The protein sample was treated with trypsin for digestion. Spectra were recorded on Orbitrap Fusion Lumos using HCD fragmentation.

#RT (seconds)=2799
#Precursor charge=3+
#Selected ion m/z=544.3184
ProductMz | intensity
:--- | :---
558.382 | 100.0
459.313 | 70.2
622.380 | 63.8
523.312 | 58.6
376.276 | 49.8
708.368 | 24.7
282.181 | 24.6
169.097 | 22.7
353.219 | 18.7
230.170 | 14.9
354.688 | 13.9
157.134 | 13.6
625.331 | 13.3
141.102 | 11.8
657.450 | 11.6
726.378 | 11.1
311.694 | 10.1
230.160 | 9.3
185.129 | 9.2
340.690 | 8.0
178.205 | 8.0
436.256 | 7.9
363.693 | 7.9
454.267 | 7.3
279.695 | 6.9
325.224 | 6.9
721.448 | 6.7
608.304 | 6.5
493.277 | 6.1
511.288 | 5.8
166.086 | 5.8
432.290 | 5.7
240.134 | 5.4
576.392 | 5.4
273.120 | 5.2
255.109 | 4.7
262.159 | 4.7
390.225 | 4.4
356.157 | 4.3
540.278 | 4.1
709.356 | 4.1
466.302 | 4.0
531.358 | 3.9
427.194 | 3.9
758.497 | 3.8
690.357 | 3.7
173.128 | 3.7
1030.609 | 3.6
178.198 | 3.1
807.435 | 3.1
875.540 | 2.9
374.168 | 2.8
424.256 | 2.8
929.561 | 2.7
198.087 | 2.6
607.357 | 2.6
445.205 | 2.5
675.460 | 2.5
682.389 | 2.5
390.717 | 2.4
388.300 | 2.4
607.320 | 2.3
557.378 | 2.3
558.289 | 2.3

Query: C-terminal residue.
Lysine (K).

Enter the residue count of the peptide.
It contains 14 residues.

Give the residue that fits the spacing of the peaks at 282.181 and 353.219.
The match is alanine (A): gap 71.038, residue mass 71.037.

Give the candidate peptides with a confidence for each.
  LAPALATGNTVVM[Oxidation]K[TMT6plex] - 0.99

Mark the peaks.
y3-CH4SO: 558.38
y2-CH4SO: 459.31
y3: 622.38
y2: 523.31
y1: 376.28
b3: 282.18
b4: 353.22
cleaved tag: 230.17
a2: 157.13
y4-CH4SO: 657.45
y3^2+: 311.69
y2-CH4SO^2+: 230.16
b2: 185.13
int PALAT: 454.27
y3-CH4SO^2+: 279.70
a4: 325.22
y4: 721.45
int PALATG: 511.29
int APA: 240.13
int TGN: 273.12
int TGN-H2O: 255.11
y2^2+: 262.16
b5: 466.30
y5-CH4SO: 758.50
y8-CH4SO: 1030.61
int TGNT: 374.17
y7-CH4SO: 929.56

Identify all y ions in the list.
y1, y2, y3 and y4.